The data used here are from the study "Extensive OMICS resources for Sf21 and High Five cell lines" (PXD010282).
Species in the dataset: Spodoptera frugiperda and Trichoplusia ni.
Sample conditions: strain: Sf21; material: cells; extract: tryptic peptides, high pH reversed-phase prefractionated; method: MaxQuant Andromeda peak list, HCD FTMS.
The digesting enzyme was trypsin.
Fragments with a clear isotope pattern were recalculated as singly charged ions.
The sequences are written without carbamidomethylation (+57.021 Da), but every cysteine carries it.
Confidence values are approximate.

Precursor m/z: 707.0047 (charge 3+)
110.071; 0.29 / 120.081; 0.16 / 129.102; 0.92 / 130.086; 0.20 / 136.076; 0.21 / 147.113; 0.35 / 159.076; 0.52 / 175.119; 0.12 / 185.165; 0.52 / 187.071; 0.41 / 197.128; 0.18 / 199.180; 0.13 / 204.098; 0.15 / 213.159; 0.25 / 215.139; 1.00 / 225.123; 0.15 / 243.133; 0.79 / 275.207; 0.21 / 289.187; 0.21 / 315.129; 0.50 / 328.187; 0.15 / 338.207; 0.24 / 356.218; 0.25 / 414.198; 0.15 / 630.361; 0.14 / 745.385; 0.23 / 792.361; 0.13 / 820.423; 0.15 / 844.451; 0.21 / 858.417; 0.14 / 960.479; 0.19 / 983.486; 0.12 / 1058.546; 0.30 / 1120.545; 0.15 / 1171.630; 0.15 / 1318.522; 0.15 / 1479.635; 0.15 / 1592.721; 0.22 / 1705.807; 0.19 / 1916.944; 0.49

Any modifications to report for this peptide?
No, nothing to report.

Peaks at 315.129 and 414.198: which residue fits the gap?
Between the peaks lies a gap of 99.069, matching valine (V), for which the residue mass is 99.068.

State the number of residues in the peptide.
18 residues in total.

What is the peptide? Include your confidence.
DAQVILDEDHYGMEDIKK
Certainty: 0.99

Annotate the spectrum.
imm H 110.071 | y(1)-H2O 129.102 | y(1)-NH3 130.086 | imm Y 136.076 | y(1) 147.113 | a(2) 159.076 | b(2) 187.071 | y(2) 275.207 | b(3) 315.129 | b(4) 414.198 | y(6)-H2O 745.385 | y(7) 820.423 | y(8) 983.486 | y(9) 1120.545 | y(12) 1479.635 | y(13) 1592.721 | y(14) 1705.807

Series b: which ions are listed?
b2, b3 and b4.

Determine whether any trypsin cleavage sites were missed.
Missed cleavage count: 1; located after K17.